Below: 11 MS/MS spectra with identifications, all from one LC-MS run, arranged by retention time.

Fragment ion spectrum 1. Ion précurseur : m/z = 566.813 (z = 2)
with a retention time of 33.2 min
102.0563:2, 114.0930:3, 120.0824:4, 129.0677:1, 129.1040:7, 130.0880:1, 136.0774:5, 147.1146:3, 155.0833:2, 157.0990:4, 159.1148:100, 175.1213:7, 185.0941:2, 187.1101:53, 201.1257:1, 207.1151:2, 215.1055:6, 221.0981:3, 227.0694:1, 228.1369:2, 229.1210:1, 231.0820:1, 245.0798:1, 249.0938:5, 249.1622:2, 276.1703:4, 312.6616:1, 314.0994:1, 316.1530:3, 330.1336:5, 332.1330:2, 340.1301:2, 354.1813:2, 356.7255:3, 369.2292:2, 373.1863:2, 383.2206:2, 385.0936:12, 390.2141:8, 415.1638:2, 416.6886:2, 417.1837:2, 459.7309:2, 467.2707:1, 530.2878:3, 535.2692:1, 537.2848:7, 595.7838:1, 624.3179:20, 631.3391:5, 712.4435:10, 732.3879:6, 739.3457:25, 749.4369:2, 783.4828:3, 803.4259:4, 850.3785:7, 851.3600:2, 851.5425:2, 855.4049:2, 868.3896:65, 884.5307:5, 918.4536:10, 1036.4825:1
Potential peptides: {"M[Oxidation]TTAPQQLVK": "90%"}
Observed mass: 1131.611 Da
Peak labels:
y6: 712.4435
y1-H2O: 129.1040
b2: 249.0938
y8: 884.5307
y7: 783.4828
y1: 147.1146
y6++: 356.7255
a2: 221.0981
b2-CH4SO: 185.0941
b3-H2O: 332.1330
y1-NH3: 130.0880
b2-H2O: 231.0820
Another precursor seems to contribute: DVDATTFAHR, 2+, precursor 566.78. Ions: y1 175.1213, b2 215.1055, b3 330.1336, y3 383.2206, y4 530.2878, y5 631.3391, y6 732.3879, y7 803.4259, y8 918.4536

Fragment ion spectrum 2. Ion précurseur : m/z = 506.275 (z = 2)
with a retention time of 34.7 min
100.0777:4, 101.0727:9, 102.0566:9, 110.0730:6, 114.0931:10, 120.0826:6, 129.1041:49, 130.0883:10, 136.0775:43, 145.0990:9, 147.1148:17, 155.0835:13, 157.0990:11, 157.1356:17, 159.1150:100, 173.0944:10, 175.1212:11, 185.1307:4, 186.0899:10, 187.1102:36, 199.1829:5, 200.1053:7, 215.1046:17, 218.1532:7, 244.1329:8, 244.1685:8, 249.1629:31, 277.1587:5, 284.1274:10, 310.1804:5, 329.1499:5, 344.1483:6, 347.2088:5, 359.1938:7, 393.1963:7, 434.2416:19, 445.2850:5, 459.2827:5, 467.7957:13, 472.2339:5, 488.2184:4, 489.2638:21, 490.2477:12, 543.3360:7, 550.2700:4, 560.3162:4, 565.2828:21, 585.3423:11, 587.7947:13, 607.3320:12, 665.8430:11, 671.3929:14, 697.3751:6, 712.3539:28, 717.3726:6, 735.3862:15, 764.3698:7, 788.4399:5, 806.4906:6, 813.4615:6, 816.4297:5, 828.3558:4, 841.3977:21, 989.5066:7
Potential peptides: {"YLQTIM[Oxidation]AR": "95%"}
Observed mass: 1010.535 Da
Peak labels:
Y immonium: 136.0775
a2: 249.1629
y6: 735.3862
y6-CH4SO: 671.3929
y5: 607.3320
y1: 175.1212
Q immonium: 101.0727
y3: 393.1963
y5-CH4SO: 543.3360
y6-H2O++: 359.1938
b2: 277.1587

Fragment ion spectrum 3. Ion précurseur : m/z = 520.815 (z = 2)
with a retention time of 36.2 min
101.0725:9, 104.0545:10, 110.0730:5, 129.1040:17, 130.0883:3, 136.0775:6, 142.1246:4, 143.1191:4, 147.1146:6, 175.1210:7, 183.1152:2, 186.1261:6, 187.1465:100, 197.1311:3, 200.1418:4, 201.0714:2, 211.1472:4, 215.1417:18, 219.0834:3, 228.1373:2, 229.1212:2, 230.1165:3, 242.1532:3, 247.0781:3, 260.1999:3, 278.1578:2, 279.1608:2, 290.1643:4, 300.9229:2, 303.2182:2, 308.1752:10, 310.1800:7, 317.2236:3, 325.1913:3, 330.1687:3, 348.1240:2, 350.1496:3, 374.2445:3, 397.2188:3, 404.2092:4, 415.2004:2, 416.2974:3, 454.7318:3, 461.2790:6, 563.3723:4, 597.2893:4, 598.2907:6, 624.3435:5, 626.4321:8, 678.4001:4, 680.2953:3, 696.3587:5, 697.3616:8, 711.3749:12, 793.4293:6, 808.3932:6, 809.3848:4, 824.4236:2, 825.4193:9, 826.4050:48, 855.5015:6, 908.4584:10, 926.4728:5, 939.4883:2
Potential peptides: {"GKNDPLVGLK": "90%"}
Observed mass: 1039.615 Da
Peak labels:
y1-H2O: 129.1040
y6: 626.4321
y1: 147.1146
y8: 855.5015
b2: 186.1261
y2: 260.1999
y1-NH3: 130.0883
y4: 416.2974
y3: 317.2236
b4: 415.2004
Another precursor seems to contribute: TLDSYSNLK, 2+, precursor 520.78. Ions: b2 215.1417, b3 330.1687, y3 374.2445, y4 461.2790, y5 624.3435, y6 711.3749, y7 826.4050, y8 939.4883

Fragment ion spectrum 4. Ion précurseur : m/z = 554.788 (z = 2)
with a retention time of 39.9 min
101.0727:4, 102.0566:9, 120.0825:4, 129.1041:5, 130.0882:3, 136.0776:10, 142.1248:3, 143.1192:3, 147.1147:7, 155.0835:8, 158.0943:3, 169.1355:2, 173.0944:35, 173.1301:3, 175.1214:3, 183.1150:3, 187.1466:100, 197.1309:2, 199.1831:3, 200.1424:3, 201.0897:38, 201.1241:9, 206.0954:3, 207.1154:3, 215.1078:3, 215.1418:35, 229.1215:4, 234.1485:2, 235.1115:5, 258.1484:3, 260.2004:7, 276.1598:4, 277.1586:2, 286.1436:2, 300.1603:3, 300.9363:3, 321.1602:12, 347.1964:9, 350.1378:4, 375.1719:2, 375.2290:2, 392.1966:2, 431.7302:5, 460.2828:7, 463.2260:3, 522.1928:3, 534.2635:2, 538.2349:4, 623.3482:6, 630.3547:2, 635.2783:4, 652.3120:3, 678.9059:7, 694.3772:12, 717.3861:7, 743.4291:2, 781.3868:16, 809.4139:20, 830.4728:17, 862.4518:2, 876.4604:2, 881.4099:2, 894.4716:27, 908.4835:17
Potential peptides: {"AEVDAYLAEK": "99%"}
Observed mass: 1107.561 Da
Peak labels:
b2: 201.0897
a2: 173.0944
y7: 809.4139
y8: 908.4835
Y immonium: 136.0776
E immonium: 102.0566
y3: 347.1964
y1: 147.1147
y4: 460.2828
y5: 623.3482
y1-H2O: 129.1041
internal-DAY: 350.1378
y2: 276.1598
y1-NH3: 130.0882
internal-DAYL: 463.2260
b3: 300.1603
y2-H2O: 258.1484
internal-VDA: 286.1436

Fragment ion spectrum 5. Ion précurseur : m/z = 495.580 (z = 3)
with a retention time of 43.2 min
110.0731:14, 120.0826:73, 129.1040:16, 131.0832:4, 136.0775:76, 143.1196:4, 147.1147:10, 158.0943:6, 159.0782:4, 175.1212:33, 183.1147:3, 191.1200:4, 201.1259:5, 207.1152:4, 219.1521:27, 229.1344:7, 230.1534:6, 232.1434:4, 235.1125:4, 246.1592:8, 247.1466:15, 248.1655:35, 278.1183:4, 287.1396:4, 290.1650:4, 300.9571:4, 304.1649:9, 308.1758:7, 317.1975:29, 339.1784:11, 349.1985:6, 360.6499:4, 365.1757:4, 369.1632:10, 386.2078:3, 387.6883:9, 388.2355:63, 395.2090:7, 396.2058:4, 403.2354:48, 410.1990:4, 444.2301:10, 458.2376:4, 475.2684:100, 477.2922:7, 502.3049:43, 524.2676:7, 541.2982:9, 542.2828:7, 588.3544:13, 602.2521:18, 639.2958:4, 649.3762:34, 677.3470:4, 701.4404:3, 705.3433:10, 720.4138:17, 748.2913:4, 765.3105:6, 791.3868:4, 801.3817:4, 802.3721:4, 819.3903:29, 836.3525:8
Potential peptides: {"DDKNEYAFVVER": "99%"}
Observed mass: 1483.718 Da
Peak labels:
Y immonium: 136.0775
F immonium: 120.0826
y3: 403.2354
y4: 502.3049
y5: 649.3762
y1: 175.1212
internal-FV-CO: 219.1521
b5: 602.2521
y6: 720.4138
internal-FV: 247.1466
y2: 304.1649
b7: 836.3525
y1-NH3: 158.0943
b6: 765.3105
internal-YA: 235.1125
internal-YA-CO: 207.1152
b6-NH3: 748.2913
y2-NH3: 287.1396
y3-NH3: 386.2078

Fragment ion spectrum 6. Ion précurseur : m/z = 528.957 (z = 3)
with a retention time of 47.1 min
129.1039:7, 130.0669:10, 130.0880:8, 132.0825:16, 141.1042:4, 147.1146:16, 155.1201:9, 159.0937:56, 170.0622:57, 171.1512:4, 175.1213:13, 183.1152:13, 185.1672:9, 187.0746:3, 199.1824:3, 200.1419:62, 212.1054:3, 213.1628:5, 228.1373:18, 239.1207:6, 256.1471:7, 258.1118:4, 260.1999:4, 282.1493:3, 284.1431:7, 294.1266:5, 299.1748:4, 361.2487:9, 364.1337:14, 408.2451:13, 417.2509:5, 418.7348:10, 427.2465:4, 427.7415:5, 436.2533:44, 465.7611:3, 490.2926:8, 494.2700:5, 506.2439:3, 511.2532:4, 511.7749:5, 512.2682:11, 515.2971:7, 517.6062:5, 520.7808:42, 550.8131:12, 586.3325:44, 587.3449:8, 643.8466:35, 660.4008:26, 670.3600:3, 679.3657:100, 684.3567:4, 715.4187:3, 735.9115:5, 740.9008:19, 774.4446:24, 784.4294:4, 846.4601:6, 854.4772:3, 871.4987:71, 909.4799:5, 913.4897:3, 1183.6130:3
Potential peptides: {"NLADAAVDRIEIER": "99%"}
Observed mass: 1583.849 Da
Peak labels:
y12++: 679.3657
a2: 200.1419
y10++: 586.3325
y11++: 643.8466
b2: 228.1373
y6++: 408.2451
y1: 175.1213
y9++: 550.8131
y8++: 515.2971
b10-NH3++: 511.7749
y13++: 735.9115
y3: 417.2509
b3: 299.1748
internal-ADA: 258.1118
y7-NH3: 913.4897
y12-H2O++: 670.3600
b3-NH3: 282.1493
y7++: 465.7611

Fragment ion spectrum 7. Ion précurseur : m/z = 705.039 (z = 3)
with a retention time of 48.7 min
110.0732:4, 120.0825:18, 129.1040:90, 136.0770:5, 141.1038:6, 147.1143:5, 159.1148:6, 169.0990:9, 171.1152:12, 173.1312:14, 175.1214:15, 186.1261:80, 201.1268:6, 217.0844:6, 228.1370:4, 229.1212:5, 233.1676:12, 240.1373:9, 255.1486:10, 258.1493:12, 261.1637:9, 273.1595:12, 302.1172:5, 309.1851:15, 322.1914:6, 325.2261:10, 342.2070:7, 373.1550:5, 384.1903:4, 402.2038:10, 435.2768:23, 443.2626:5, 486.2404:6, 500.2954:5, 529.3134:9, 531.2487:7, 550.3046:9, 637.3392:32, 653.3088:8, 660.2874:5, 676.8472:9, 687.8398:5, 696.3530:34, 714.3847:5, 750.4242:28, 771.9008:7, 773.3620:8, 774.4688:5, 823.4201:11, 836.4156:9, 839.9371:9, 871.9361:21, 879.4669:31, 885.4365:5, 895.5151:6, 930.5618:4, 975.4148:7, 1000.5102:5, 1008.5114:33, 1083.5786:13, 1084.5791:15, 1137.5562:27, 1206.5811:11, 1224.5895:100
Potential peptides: {"IGSIAEDNALSM[Oxidation]HALNLTAR": "90%"}
Observed mass: 2112.095 Da
Peak labels:
y16++: 871.9361
y1: 175.1214
b2: 171.1152
b3: 258.1493
y16-CH4SO++: 839.9371
y15++: 836.4156
b3-H2O: 240.1373
y14++: 771.9008
y8: 895.5151
y19++: 1000.5102
y4-NH3: 443.2626
y13++: 714.3847
H immonium: 110.0732

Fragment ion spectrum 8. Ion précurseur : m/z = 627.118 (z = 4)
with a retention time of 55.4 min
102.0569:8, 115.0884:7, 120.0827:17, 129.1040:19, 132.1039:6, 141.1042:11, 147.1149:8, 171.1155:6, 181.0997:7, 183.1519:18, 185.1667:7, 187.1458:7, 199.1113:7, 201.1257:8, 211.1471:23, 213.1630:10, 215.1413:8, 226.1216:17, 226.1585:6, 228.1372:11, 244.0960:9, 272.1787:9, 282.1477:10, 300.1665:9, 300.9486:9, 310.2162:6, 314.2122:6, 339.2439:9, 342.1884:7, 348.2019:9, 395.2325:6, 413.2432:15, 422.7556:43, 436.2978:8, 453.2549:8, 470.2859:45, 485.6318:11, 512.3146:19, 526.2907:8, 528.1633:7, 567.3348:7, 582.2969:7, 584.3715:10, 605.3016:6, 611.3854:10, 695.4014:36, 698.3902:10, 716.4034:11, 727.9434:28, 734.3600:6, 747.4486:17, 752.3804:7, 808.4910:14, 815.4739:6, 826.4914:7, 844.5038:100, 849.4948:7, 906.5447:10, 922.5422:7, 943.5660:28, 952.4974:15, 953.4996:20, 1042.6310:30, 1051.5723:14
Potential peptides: {"KPLMPQLNEPTTIVVPPLKFDK": "99%"}
Observed mass: 2504.443 Da
Peak labels:
y7: 844.5038
b4: 470.2859
y7++: 422.7556
b6: 695.4014
y13++: 727.9434
y8: 943.5660
internal-PL: 211.1471
y1-H2O: 129.1040
internal-PTTIV: 512.3146
internal-PL-CO: 183.1519
y6: 747.4486
F immonium: 120.0827
internal-PQ: 226.1216
internal-PTTI: 413.2432
b7: 808.4910
b9: 1051.5723
internal-LN: 228.1372
y13+++: 485.6318
internal-IV: 213.1630
internal-PTTIVV: 611.3854
b6++: 348.2019
b3: 339.2439
internal-NE: 244.0960
internal-PPLK: 436.2978
E immonium: 102.0569
b4-NH3: 453.2549
internal-TI: 215.1413
b9++: 526.2907
y1: 147.1149
internal-PT: 199.1113
internal-TI-CO: 187.1458
y15++: 849.4948
internal-IV-CO: 185.1667
internal-PLM: 342.1884
internal-PT-H2O: 181.0997
internal-PQLNE: 582.2969
b5: 567.3348
y7-H2O: 826.4914
internal-TIV: 314.2122
internal-PT-CO: 171.1155
b2: 226.1585

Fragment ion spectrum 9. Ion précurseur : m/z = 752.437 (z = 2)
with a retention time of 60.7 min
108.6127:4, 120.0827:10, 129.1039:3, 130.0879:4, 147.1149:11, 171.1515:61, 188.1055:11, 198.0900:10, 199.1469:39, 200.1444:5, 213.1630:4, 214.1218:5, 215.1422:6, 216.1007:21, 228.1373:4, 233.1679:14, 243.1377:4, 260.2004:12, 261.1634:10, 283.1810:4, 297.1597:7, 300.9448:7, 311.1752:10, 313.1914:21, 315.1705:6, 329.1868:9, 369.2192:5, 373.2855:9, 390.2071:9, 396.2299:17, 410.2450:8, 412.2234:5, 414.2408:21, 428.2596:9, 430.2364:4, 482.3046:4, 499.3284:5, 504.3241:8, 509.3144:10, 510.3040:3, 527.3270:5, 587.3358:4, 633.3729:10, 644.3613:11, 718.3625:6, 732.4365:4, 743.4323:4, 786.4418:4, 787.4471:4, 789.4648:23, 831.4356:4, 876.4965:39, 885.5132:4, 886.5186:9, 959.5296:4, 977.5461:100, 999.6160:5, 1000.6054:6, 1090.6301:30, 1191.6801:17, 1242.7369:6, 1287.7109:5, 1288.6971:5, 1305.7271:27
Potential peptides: {"VVNTLTSGVEMLLK": "99%"}
Observed mass: 1502.859 Da
Peak labels:
y9: 977.5461
a2: 171.1515
y8: 876.4965
b2: 199.1469
y10: 1090.6301
y12: 1305.7271
y7: 789.4648
b3: 313.1914
internal-NT: 216.1007
b4: 414.2408
y11: 1191.6801
b4-H2O: 396.2299
y2: 260.2004
y1: 147.1149
internal-NT-CO: 188.1055
y12-H2O++: 644.3613
internal-NT-H2O: 198.0900
y5: 633.3729
internal-NTL-H2O: 311.1752
b5-H2O: 509.3144
internal-VNTL: 428.2596
internal-NTL: 329.1868
y3: 373.2855
y4: 504.3241
internal-VNT-H2O: 297.1597
internal-TL: 215.1422
internal-VNT: 315.1705
internal-VN: 214.1218
y12-H2O: 1287.7109
y12-NH3: 1288.6971
b5: 527.3270
a5: 499.3284
y11-H2O++: 587.3358
y8-NH3++: 430.2364
y1-NH3: 130.0879
y6: 732.4365
precursor-H2O++: 743.4323
y9-H2O: 959.5296
b5-NH3: 510.3040
y1-H2O: 129.1039

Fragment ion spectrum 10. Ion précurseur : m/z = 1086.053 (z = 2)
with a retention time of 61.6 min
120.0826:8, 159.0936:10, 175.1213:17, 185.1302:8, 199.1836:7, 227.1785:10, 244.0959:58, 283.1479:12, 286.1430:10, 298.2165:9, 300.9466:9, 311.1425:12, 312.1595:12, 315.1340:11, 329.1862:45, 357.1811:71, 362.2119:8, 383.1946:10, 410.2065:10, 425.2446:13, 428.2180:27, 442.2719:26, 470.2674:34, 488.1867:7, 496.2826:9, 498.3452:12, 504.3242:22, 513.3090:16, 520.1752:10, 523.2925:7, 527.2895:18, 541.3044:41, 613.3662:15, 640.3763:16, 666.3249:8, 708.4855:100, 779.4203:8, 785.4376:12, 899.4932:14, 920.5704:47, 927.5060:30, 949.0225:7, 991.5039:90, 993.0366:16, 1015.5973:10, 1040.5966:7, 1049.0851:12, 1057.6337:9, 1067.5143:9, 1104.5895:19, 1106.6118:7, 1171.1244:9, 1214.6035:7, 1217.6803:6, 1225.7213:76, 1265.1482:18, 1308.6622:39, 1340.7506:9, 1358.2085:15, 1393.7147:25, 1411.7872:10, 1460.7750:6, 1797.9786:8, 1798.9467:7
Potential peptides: {"FYADTLDQLIPDM[Oxidation]QPIFK": "90%"}
Observed mass: 2170.091 Da
Peak labels:
y8: 991.5039
y8-CH4SO: 927.5060
y4: 504.3242
y9: 1104.5895
a2: 283.1479
b2: 311.1425
b9: 1067.5143
F immonium: 120.0826
y6: 779.4203
y9-CH4SO: 1040.5966
y10: 1217.6803
y12: 1460.7750

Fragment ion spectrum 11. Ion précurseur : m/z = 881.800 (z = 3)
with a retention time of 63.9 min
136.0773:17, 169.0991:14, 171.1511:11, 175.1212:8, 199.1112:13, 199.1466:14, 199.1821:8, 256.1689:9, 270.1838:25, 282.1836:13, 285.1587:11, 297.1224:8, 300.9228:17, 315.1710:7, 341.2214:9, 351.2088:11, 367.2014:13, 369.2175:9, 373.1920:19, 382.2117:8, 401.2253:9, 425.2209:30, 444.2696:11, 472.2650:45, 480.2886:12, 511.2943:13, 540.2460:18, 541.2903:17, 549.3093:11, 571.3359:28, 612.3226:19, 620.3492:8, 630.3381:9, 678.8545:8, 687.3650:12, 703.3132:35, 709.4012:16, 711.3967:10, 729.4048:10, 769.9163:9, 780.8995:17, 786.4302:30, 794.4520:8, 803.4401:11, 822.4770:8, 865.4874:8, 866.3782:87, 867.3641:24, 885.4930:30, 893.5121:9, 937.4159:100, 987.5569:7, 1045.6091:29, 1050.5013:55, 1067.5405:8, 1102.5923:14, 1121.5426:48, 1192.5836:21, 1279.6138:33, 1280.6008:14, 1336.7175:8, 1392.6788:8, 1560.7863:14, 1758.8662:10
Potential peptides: {"VVAMAVSAGVPTPALSAAIAYYDSYR": "99%"}
Observed mass: 2642.378 Da
Peak labels:
y7: 937.4159
y6: 866.3782
y8: 1050.5013
y9: 1121.5426
b5: 472.2650
y5: 703.3132
y11: 1279.6138
b9: 786.4302
y3: 425.2209
b10: 885.4930
b6: 571.3359
b3: 270.1838
y10: 1192.5836
internal-VAMA: 373.1920
y4: 540.2460
Y immonium: 136.0773
y14++: 780.8995
y14: 1560.7863
internal-PA: 169.0991
b2: 199.1466
internal-PAL: 282.1836
internal-PT: 199.1112
internal-PALSAA: 511.2943
internal-PTPA: 367.2014
internal-PTPAL: 480.2886
a2: 171.1511
a5: 444.2696
b8-H2O: 711.3967
b8: 729.4048
y16: 1758.8662
b4: 401.2253
internal-AAI: 256.1689
internal-PALS: 369.2175
y12: 1392.6788
y1: 175.1212
internal-VSAG: 315.1710

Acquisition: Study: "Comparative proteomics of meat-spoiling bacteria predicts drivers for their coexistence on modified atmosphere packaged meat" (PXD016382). Conditions of this sample: material: bacterial cells; medium: meat simulation medium; time: exponential growth phase. Digestion protease: trypsin. Instrument: Q Exactive HF-X; fragmentation: HCD.